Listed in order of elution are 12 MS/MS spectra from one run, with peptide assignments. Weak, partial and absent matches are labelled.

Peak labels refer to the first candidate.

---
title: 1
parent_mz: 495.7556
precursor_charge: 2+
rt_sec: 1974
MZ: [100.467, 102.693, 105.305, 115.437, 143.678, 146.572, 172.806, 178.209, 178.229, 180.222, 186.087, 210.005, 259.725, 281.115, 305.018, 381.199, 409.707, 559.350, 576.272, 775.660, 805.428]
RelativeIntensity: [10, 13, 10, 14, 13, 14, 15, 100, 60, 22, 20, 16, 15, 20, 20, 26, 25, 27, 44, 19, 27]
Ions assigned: y4 at 559.350, y6 at 805.428, b2 at 186.087
Best match: ANMDGLK(+114.04)K, probability 0.75; alternatively ANMDGLKK(+114.04), probability 0.15
Protein: Signal recognition particle 14 kDa protein (SRP14, P37108)

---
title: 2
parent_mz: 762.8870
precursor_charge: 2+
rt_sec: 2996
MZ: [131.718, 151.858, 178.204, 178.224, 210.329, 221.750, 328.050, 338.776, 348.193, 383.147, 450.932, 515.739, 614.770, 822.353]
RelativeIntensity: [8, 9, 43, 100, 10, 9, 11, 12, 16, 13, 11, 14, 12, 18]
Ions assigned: y7 at 822.353, b3 at 348.193
Best match: SFLLK(+114.04)DSETSQR, probability 0.60

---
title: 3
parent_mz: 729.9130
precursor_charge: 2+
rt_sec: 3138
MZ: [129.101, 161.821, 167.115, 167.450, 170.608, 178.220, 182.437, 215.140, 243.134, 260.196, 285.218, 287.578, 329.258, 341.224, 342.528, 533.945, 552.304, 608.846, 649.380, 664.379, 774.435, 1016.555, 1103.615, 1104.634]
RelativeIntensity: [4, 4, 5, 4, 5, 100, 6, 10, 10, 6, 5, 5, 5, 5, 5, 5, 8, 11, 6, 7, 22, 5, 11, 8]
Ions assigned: y2 at 260.196, y7 at 774.435, y8 at 1016.555, y9 at 1103.615, y9^2 at 552.304, y10^2 at 608.846, b2 at 243.134, y1-H2O at 129.101, a2 at 215.140
Best match: EIISK(+114.04)GTQEVLK, probability 0.90
Calculated mass: 1457.8090 Da
Precursor mass error: +1.7 ppm
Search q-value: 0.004
Protein: Leucine-rich repeat-containing protein 40 (LRRC40, Q9H9A6)

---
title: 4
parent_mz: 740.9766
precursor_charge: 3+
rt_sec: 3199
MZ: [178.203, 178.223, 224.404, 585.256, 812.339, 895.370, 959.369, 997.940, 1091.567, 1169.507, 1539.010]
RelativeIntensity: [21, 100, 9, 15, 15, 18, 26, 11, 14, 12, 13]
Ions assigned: y6 at 812.339, y7 at 959.369, y9 at 1169.507, y9^2 at 585.256, y7-CH4SO at 895.370
Best match: ETMC(+57.02)SSK(+114.04)NPIM(+15.99)SQC(+57.02)FDR, probability 0.60

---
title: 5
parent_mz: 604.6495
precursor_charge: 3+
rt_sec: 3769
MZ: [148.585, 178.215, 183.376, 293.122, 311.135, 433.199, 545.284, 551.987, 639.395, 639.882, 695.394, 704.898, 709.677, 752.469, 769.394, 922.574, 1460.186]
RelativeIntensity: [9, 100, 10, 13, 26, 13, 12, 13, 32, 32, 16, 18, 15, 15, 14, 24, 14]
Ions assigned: y4 at 639.395, y5 at 752.469, y7 at 922.574, y10^2 at 639.882, y11-H2O^2 at 695.394
Best match: EGSMENEIAVLHK(+114.04)IK, probability 0.80; alternatively EGSMENEIAVLHKIK(+114.04), probability 0.05
Protein: Calcium/calmodulin-dependent protein kinase type 1 (CAMK1, Q14012)

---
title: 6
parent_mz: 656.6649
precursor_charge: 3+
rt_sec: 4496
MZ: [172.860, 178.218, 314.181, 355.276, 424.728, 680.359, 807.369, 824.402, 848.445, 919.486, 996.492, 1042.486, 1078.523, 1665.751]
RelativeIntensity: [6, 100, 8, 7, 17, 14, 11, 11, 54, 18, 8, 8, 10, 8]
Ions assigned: y5 at 680.359, y7 at 848.445, y7^2 at 424.728, y8 at 919.486, b6 at 807.369, int(K(+114.04)A) at 314.181
Best match: KDWYDVK(+114.04)APAMFNIR, probability 0.80; alternatively K(+114.04)DWYDVKAPAMFNIR, probability 0.10
Protein: Small ribosomal subunit protein eS1 (RPS3A, P61247)

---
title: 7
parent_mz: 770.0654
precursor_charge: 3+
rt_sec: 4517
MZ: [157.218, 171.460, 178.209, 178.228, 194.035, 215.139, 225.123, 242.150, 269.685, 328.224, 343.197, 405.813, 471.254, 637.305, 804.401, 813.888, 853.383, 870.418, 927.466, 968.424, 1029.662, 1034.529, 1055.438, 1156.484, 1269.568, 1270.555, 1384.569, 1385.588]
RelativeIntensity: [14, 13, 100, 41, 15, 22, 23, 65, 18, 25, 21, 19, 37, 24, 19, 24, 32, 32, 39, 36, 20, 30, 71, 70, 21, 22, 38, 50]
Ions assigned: y5 at 637.305, y7 at 853.383, y9 at 1055.438, y10 at 1156.484, y11 at 1269.568, y14^2 at 870.418, b2 at 242.150, b3 at 343.197, b2-NH3 at 225.123, int(TI) at 215.139, int(TII) at 328.224, int(LK(+114.04)D) at 471.254
Best match: IQTIILK(+114.04)DITSDSENSNFR, probability 0.99
Calculated mass: 2307.1707 Da
Precursor mass error: +1.6 ppm
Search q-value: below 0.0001
Protein: Tumor necrosis factor receptor superfamily member 6 (FAS, P25445)

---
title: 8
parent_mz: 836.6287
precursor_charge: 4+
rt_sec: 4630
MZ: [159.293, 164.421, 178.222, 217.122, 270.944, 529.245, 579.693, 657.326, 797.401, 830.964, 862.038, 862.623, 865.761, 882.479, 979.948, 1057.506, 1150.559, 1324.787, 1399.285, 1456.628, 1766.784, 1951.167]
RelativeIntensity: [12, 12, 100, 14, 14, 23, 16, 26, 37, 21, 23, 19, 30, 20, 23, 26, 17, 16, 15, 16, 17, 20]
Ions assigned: y6 at 797.401, y17^2 at 979.948, b5 at 657.326, b9^2 at 529.245
Best match: LREEEVDADAADAAAAEEEDGEFLGM(+15.99)K(+114.04)GFK, probability 0.55; alternatively LREEEVDADAADAAAAEEEDGEFLGM(+15.99)KGFK(+114.04), probability 0.05

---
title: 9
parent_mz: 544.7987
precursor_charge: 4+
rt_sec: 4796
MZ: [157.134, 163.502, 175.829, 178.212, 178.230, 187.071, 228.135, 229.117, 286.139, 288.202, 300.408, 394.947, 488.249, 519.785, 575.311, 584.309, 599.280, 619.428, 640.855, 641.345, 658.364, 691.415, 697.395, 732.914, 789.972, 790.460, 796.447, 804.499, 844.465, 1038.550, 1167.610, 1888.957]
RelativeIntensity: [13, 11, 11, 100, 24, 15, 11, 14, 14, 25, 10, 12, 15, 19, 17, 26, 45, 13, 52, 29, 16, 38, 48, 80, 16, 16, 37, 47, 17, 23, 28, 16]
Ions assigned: y2 at 288.202, y5 at 796.447, y7 at 1038.550, y7^2 at 519.785, y8 at 1167.610, y8^2 at 584.309, y9^2 at 640.855, y10^2 at 697.395, y11^2 at 732.914, b2 at 229.117, b6 at 599.280, b16 at 1888.957, y8-H2O^2 at 575.311, y13-H2O^2 at 844.465, int(DA) at 187.071
Best match: LDAGNQLALIEELHK(+114.04)EIR, probability 0.99
Calculated mass: 2175.1648 Da
Precursor mass error: +0.4 ppm
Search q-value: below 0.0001
Protein: Stalled ribosome sensor GCN1 (GCN1, Q92616)

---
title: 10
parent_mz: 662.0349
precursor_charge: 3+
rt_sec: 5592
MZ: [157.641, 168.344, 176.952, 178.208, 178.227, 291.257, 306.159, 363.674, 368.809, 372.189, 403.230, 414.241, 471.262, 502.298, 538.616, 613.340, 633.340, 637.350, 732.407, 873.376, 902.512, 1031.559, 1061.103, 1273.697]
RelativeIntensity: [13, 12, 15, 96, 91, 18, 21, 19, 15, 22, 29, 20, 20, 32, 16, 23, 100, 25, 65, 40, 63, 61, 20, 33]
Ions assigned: y3 at 403.230, y4 at 502.298, y5 at 633.340, y6 at 732.407, y8 at 902.512, y9 at 1031.559, y10 at 1273.697, y10^2 at 637.350, y7-H2O^2 at 414.241, int(K(+114.04)E) at 372.189
Best match: GDVGLGLVK(+114.04)EGLVMVEVR, probability 0.90
Calculated mass: 1983.0823 Da
Precursor mass error: +0.3 ppm
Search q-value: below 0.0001
Protein: Staphylococcal nuclease domain-containing protein 1 (SND1, Q7KZF4)

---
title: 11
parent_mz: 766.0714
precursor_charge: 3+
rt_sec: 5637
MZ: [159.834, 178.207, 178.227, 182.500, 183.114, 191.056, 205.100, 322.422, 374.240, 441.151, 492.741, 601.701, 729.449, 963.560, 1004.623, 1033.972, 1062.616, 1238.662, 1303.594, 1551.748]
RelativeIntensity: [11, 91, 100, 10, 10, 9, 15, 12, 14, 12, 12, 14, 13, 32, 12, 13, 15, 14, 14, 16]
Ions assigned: y4 at 374.240, y6 at 729.449, y8 at 963.560, y9 at 1062.616
Best match: AALTFLQDENMVSFIK(+114.04)GGIK, probability 0.55

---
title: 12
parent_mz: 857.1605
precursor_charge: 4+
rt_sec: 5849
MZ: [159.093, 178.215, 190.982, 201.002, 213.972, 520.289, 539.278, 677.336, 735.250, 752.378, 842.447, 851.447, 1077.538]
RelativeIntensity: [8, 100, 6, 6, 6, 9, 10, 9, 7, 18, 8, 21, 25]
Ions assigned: y4 at 520.289, y6 at 752.378, y7 at 851.447, y9 at 1077.538, y9^2 at 539.278, W immonium at 159.093
Best match: SDSWSLANLSSTK(+114.04)ELDLSDANPEVTMTMLR, probability 0.60

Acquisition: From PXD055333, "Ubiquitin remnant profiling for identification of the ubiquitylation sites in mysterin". Organism(s): Homo sapiens. Experimental condition: strain: HEK293T; material: cells; extract: K-ε-GG ubiquitin remnant peptide enrichment. Proteolysis was carried out with trypsin. Setup: Orbitrap Fusion Lumos, HCD.